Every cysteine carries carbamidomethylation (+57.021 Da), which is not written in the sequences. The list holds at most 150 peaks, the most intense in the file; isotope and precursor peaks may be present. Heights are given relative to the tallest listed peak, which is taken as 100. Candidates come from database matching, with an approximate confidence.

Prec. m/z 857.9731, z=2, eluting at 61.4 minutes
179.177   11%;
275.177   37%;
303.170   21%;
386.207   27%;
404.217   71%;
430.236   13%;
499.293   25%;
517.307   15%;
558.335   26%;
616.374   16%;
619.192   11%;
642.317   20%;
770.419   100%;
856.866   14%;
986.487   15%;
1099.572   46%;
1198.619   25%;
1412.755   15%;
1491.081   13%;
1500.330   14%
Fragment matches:
y5: 558.335
y7 +PD: 770.419
y9 +TD: 986.487
y10 +L: 1099.572
y11 +V: 1198.619
b2 +(+26)-LY: 303.170
b3 +T: 404.217
b4 +L: 517.307
b5 +V: 616.374
b13: 1412.755
b3-18: 386.207
b4-18: 499.293
a2: 275.177
Peptide: (+26)-LYTLVLTDPDAPSRK [fairly high]
PTMs: an acetaldehyde adduct on the N-terminus
Calculated mass: 1713.9301 Da
Share of listed intensity explained: 82%
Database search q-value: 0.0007
Protein match: Phosphatidylethanolamine-binding protein 1 (PEBP1, P30086)
Position in protein: 63-77
Organism: Homo sapiens
Observed mass: 1713.932 Da
Order not shown by the fragments: L1-Y2, T7-D8, P9-D10, A11-S13, R14-K15

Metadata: The origin of the sample is Homo sapiens. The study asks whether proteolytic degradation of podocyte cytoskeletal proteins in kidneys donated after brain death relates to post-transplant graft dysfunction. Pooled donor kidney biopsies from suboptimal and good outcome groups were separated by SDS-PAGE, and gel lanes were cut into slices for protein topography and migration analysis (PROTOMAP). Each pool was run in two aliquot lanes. Sample conditions: run type: fraction series; material: kidney cortex biopsy, pooled; fraction: gel slice 20. The digestion used trypsin. Instrument | Q Exactive HF.